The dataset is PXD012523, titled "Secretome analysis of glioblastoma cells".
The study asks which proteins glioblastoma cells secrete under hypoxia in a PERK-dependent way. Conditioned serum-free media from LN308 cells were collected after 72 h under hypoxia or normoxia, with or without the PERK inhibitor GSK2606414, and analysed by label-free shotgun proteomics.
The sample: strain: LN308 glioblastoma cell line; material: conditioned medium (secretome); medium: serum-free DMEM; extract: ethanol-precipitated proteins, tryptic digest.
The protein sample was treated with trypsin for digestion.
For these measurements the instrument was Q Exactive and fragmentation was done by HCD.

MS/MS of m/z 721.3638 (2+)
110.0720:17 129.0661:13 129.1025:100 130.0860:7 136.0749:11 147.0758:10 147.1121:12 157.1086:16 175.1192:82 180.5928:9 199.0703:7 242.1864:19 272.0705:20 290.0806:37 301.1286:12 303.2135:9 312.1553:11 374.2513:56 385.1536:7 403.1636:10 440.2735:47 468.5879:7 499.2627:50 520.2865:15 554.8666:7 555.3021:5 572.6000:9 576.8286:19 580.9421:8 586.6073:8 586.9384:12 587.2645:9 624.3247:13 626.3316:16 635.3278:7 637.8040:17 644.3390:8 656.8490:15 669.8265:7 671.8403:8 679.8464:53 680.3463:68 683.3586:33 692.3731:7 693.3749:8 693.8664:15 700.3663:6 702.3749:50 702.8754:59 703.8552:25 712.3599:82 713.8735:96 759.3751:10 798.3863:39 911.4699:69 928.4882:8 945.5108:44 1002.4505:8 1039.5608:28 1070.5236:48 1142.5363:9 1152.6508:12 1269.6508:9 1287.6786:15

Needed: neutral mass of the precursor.
1440.713 Da. Working: subtract the proton mass 1.00728 from the m/z, then multiply by 2.

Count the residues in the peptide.
Length: 11 residues.

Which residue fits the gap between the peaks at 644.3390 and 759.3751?
The interval measures 115.0361 and matches aspartate (D), residue mass 115.0269.

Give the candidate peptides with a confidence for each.
EC[+57.0215]LKLDQDHKR (very strong)

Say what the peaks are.
175.1192 y1; 303.2135 y2; 440.2735 y3; 555.3021 y4; 683.3586 y5; 798.3863 y6; 911.4699 y7; 1039.5608 y8; 520.2865 y8^2; 1152.6508 y9; 576.8286 y9^2; 656.8490 y10^2; 290.0806 b2; 403.1636 b3; 644.3390 b5; 759.3751 b6; 1002.4505 b8; 157.1086 y1-H2O; 272.0705 b2-H2O; 385.1536 b3-H2O; 626.3316 b5-H2O; 712.3599 precursor-H2O^2; 110.0720 immonium H

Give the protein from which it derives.
DnaJ homolog subfamily C member 3 (DNAJC3, Q13217), residues 247 to 257.

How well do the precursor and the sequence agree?
Error in ppm: -0.9 (calculated m/z 721.3644).

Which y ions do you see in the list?
y1, y2, y3, y4, y5, y6, y7, y8, y9 and y10.